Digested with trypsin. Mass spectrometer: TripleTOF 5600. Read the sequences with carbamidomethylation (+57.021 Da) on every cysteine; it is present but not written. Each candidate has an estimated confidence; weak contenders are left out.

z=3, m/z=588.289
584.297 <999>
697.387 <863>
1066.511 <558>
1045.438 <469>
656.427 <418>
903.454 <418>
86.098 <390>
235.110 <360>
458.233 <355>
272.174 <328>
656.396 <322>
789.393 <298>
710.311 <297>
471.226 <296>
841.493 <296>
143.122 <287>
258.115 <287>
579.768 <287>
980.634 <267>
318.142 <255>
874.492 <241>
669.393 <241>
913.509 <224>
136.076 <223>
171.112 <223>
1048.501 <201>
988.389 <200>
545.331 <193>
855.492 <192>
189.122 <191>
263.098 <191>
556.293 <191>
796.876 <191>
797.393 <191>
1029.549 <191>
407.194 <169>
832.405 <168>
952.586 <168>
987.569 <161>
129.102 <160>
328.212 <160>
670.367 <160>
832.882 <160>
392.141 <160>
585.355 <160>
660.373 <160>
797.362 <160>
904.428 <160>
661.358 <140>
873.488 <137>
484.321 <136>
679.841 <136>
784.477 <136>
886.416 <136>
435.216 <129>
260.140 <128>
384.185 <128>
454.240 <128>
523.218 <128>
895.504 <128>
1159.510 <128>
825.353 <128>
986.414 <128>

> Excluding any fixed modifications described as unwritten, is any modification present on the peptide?
Modifications to report: none.

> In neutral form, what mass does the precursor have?
The expression (m/z − 1.00728) × 3 evaluates to 1761.845 Da.

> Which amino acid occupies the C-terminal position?
R, arginine.

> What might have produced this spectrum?
VASFTVIGYDHDGEPR
How sure: strong, 90%

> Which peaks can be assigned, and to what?
1045.438 y9, 86.098 L/I immonium, 458.233 y4, 272.174 y2, 710.311 y6, 579.768 y10 2+, 136.076 Y immonium, 171.112 b2, 796.876 y14 2+, 407.194 internal ASFT, 832.405 y15 2+, 384.185 y3-NH3, 523.218 y9 2+, 825.353 y7

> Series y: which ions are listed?
y2, y4, y6, y7, y9, y10, y14 and y15.